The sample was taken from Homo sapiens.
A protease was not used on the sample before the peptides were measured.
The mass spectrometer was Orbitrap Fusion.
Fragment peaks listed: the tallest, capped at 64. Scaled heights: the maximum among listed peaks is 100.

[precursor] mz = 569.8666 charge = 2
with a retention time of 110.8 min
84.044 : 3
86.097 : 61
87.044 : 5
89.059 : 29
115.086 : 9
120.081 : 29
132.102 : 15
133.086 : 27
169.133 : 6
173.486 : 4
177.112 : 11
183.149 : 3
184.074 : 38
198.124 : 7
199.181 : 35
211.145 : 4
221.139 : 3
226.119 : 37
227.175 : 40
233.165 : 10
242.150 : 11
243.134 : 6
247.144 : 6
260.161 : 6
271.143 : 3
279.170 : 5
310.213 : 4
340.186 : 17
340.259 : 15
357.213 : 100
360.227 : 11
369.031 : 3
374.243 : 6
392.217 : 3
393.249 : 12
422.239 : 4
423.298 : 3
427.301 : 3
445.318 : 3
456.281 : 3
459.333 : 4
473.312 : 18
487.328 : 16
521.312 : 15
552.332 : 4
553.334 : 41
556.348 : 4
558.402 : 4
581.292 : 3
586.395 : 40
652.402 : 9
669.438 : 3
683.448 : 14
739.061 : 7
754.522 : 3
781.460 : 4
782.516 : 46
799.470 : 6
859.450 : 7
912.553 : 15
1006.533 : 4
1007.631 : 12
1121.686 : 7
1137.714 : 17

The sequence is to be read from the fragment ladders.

Precursor m/z 569.8666, charge 2+, neutral mass 1137.719 Da.

With water plus a proton (19.018) as the starting point, the y ladder from the C-terminus reads:
y1 132.102: +113.084 = L/I
y2 260.161: +128.059 = Q
y3 357.213: +97.052 = P
y4 456.281: +99.068 = V
y5 553.334: +97.053 = P
y6 652.402: +99.068 = V
y7 799.470: +147.068 = F
y8 912.553: +113.083 = L/I
The gap from the last y ion to the whole peptide (MH+) is 226.17, which corresponds to tentatively L/I + L/I

Start at 1.007 (a proton) and follow the b series from the N-terminus:
b2 227.175: +226.168 = tentatively L/I + L/I
b3 340.259: +113.084 = L/I
b4 487.328: +147.069 = F
b5 586.395: +99.067 = V
b6 683.448: +97.053 = P
b7 782.516: +99.068 = V
b9 1007.631: +225.115 = maybe P + Q; order not shown
Remaining mass between the last b ion and MH+ - H2O: 113.08 = L/I

From these steps alone: <gap 226.168>LFVPVPQL. Mass does not tell L from I, so L stands for either.

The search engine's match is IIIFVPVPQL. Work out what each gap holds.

226.168 Da is II, whose residues add up to 226.168.
Whole peptide: calculated 1137.716 Da, measured 1137.719.

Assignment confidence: almost certain, 99%
Fragment matches: y3+ = 357.213, Imm-L/I = 86.097, b7+ = 782.516, y5+ = 553.334, b5+ = 586.395, b2+ = 227.175, internal-PQ = 226.119, a2+ = 199.181, Imm-F = 120.081, internal-IIFV = 473.312, y3-NH3+ = 340.186, b4+ = 487.328, y1+ = 132.102, b3+ = 340.259, y8+ = 912.553, b6+ = 683.448, internal-VPVP = 393.249, b9+ = 1007.631, y2-H2O+ = 242.150, internal-IFV = 360.227, y6+ = 652.402, internal-PQ-CO = 198.124, y2+ = 260.161, internal-IIF = 374.243, y7+ = 799.470, internal-FV = 247.144, y2-NH3+ = 243.134, a4+ = 459.333, internal-PVPQ = 422.239, a5+ = 558.402, Imm-Q-NH3 = 84.044, y4+ = 456.281, a7+ = 754.522